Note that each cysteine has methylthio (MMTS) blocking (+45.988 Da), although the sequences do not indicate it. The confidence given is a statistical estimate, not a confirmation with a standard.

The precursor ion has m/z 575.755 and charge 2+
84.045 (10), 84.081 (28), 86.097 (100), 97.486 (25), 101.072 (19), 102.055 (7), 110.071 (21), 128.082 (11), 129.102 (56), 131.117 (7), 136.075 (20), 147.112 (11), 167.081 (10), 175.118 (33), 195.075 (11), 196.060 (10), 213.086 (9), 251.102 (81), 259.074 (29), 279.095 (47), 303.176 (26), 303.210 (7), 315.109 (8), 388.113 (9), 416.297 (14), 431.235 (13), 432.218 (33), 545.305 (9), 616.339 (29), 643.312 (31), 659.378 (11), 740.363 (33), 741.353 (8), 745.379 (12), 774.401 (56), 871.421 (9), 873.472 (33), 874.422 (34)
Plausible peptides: {"EM(ox)EEAIEQR": 0.99}
Modified residues: oxidation on M2
Molecular formula: C45H75N13O20S
Monoisotopic mass: 1149.4972 Da
Bond coverage: 7 of 8
Protein match: Eukaryotic translation initiation factor 3 subunit A (RPG1, P38249)
Protein positions: 908-916
Neutral mass: 1149.495 Da
Order not fixed by the main ion series: E1-M2
Peak identities: 84.045 (immonium E-H2O), 86.097 (immonium L/I), 101.072 (immonium Q), 102.055 (a1), 175.118 (y1), 213.086 (b2-CH4SO), 259.074 (b2-H2O), 303.176 (y2), 388.113 (b3-H2O), 432.218 (y3), 545.305 (y4), 616.339 (y5), 745.379 (y6), 874.422 (y7)

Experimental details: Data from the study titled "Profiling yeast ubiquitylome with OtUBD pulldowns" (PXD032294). Material from Saccharomyces cerevisiae was analysed. Recorded for this sample: material: whole cell lysate, affinity pulldown eluate; medium: YPD; time: mid-exponential phase. The peptides result from digestion with trypsin. Note that the instrument was Q Exactive.